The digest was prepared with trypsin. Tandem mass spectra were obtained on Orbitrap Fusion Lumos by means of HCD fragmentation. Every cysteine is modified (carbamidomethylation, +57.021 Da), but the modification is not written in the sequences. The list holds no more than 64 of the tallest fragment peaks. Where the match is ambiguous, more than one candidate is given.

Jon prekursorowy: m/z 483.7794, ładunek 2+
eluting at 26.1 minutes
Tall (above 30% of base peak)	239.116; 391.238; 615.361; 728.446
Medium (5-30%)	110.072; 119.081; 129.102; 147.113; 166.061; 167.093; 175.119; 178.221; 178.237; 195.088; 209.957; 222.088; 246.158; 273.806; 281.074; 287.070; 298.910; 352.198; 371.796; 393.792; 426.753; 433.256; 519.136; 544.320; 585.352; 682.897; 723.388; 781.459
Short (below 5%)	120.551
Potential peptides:
  THLAQQLR (99%)
PTMs: none
Chemical formula: C41H71N15O12
Calculated mass: 965.5407 Da
Precursor error: +3.7 ppm
Intensity explained: 53%
Backbone bonds with an ion: 5 of 7
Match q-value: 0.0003
Precursor neutral mass: 965.544 Da
Ions assigned: 175.119 [y1 +R]; 544.320 [y4 +QQL]; 615.361 [y5 +A]; 728.446 [y6 +L]; 433.256 [y7(2+) +H]; 239.116 [b2 +TH]; 352.198 [b3 +L]; 110.072 [H immonium]